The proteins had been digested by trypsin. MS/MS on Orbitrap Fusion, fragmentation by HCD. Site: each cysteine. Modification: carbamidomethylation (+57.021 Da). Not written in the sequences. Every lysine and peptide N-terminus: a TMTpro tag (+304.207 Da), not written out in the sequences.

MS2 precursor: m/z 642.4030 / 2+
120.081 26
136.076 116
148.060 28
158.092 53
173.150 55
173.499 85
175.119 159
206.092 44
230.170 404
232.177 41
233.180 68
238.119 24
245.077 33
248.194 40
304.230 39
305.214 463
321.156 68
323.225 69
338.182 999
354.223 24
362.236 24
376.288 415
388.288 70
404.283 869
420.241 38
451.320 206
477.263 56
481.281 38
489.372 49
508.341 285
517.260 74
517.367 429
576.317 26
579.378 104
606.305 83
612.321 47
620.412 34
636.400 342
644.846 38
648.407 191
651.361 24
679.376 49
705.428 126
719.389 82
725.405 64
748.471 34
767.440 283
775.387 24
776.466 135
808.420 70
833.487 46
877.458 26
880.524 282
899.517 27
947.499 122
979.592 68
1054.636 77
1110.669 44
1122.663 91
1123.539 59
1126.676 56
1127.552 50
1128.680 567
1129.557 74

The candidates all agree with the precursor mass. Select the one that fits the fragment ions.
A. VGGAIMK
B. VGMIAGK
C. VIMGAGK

Option C. Counting the matched b and y ions gives 4 for A, 8 for B and 12 for C.

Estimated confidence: 99%
Interpreted peaks: 305.214 whole tag | 376.288 a1 | 404.283 b1 | 451.320 y1 | 489.372 a2 | 508.341 y2 | 517.367 b2 | 579.378 y3 | 620.412 a3 | 636.400 y4 | 648.407 b3 | 705.428 b4 | 748.471 a5 | 767.440 y5 | 776.466 b5 | 833.487 b6 | 880.524 y6